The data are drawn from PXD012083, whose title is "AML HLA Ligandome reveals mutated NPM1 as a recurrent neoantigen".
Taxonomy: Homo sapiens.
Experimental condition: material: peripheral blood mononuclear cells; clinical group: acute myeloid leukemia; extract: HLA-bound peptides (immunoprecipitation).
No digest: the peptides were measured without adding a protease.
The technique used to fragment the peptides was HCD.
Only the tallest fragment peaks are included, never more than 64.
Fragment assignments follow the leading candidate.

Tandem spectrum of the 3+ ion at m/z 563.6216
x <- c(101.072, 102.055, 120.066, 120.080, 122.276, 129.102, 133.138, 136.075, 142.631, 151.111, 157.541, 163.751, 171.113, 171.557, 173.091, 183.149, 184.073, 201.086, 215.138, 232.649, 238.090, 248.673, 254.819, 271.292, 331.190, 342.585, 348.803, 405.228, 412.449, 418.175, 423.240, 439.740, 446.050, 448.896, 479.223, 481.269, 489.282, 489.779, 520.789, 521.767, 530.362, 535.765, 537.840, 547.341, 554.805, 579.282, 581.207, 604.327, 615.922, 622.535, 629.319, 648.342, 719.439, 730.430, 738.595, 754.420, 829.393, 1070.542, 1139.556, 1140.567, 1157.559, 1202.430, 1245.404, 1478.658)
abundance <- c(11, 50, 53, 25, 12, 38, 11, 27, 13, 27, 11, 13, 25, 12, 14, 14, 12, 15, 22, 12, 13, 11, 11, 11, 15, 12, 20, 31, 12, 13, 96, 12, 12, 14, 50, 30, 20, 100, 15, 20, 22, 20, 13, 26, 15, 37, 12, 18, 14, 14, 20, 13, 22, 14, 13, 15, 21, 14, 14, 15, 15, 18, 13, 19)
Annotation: 120.066 = y1 +T, 201.086 = b2 +AE, 829.393 = b7, 479.223 = b8 2+ +Q, 1070.542 = b9 +L, 535.765 = b9 2+, 1157.559 = b10 +S, 579.282 = b10 2+, 102.055 = y1-H2O, 215.138 = y2-H2O, 1139.556 = b10-H2O, 173.091 = a2, 101.072 = imm Q, 136.075 = imm Y, 1140.567 = b10-H2O iso1
Peptide: AEKAYHEQLSVAEIT
Conf.: 90%
Other contenders: none in contention
PTMs: none | Elemental formula: C74H117N19O26 | Mass error: +0.7 ppm | Bonds covered: 6 of 14 | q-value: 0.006